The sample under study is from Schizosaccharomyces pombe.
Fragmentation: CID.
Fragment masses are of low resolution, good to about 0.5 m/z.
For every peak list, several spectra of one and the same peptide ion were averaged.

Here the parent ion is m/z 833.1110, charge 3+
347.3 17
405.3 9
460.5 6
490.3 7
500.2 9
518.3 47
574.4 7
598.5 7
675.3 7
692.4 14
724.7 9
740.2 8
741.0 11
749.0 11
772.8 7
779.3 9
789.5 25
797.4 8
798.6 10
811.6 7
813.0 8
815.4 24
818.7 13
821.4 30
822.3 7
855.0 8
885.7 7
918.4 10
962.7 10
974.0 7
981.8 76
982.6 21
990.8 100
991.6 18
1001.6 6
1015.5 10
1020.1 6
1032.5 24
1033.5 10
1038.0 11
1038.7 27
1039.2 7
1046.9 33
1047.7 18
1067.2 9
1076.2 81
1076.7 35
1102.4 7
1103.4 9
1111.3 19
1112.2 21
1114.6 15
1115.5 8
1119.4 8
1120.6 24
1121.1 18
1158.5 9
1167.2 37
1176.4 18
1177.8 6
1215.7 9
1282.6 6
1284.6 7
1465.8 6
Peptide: SGLFLPLSSVITSYNENTNLSLK, probability 0.99
Bonds covered: 19 of 22
From protein: Probable dolichyl-diphosphooligosaccharide--protein glycosyltransferase subunit ost2 (ost2, O14238)
Residues: 5-27
Taxon: Schizosaccharomyces pombe
Stretches of unproven order: S1-L3, P6-L7
Peak assignments: y3 = 347.3, y4 = 460.5, y5 = 574.4, y6 = 675.3, y7 = 789.5, y8 = 918.4, y9 = 1032.5, y10^2 = 598.5, y11 = 1282.6, y12^2 = 692.4, y13^2 = 749.0, y14^2 = 798.6, y16^2 = 885.7, y18^2 = 990.8, y19^2 = 1046.9, y20^2 = 1120.6, b4 = 405.3, b5 = 518.3, b8 = 815.4, b10 = 1001.6, b11 = 1114.6, b12 = 1215.7, b14 = 1465.8, b16^2 = 855.0, b18^2 = 962.7, b20^2 = 1076.2, b21^2 = 1119.4, b22^2 = 1176.4, y9-NH3 = 1015.5, y19-H2O^2 = 1038.0, b5-H2O = 500.2, b8-H2O = 797.4, b20-H2O^2 = 1067.2, b22-H2O^2 = 1167.2, a5 = 490.3, y9 13C = 1033.5, b11 13C = 1115.5